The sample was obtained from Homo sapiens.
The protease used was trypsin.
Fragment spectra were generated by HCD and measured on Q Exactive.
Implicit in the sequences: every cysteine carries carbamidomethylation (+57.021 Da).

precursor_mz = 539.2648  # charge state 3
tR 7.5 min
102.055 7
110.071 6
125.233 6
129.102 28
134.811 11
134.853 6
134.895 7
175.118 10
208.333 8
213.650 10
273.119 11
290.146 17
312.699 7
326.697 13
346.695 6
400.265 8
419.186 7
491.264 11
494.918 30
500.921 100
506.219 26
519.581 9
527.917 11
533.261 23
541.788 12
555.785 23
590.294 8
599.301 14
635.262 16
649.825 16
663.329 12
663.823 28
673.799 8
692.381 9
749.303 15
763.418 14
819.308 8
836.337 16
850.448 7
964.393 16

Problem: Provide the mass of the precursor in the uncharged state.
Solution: Taking the proton mass 1.00728 off the m/z and then multiplying by 3 gives 1614.773 Da.

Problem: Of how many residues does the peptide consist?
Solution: Length: 14 residues.

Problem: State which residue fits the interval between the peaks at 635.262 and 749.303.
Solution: The residue matching the gap of 114.041 is asparagine (N), residue mass 114.043.

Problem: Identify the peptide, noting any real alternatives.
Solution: LRRPEGASNESERD, 0.99

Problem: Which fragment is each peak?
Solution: 102.06 Imm-E, 213.65 b3(2+), 273.12 y2-NH3, 290.15 y2, 326.70 b5(2+), 346.70 b6-NH3(2+), 419.19 y3, 491.26 b9(2+), 506.22 y4, 533.26 parent-H2O(3+), 555.79 b10(2+), 590.29 b11-H2O(2+), 599.30 b11(2+), 635.26 y5, 663.82 b12(2+), 673.80 y12(2+), 692.38 b6-NH3, 749.30 y6, 763.42 b7-NH3, 819.31 y7-NH3, 836.34 y7, 850.45 b8-NH3, 964.39 y9

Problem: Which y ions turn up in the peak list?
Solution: y2, y3, y4, y5, y6, y7, y9 and y12.

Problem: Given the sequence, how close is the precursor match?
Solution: The calculated value is m/z 539.2643, and the resulting error is +1.0 ppm.

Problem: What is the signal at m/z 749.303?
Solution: m/z 749.303 is y6: the last 6 residues (NESERD), charge 1+.